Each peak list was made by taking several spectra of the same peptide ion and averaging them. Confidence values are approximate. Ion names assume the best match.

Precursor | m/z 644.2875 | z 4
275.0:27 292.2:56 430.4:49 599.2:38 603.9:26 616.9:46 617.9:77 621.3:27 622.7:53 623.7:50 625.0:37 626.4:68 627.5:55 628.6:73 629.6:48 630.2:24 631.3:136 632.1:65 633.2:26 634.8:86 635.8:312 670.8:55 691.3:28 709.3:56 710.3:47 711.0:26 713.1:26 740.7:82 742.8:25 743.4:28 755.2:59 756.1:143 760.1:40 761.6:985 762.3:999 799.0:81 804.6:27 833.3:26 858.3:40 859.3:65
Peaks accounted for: y6 at 691.3 | y7 +A at 762.3 | y8 +P at 859.3 | y11 2+ +HQH at 631.3 | y15 2+ at 833.3 | y21 3+ at 761.6 | b2 +YQ at 292.2 | b15 2+ at 858.3 | y21-NH3 3+ or y21-H2O 3+ at 756.1
Best candidate: YQGTDC(+57.02)ALM(+15.99)VSAHQHPATAC(+57.02)SPR, very strong
Chemical formula: C105H164N34O36S3
Calculated mass: 2573.1210 Da
Intensity explained: 59%
Species: Rattus norvegicus

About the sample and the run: The sample derives from Rattus norvegicus. Fragmentation = CID. Fragment m/z values are accurate only to about 0.5.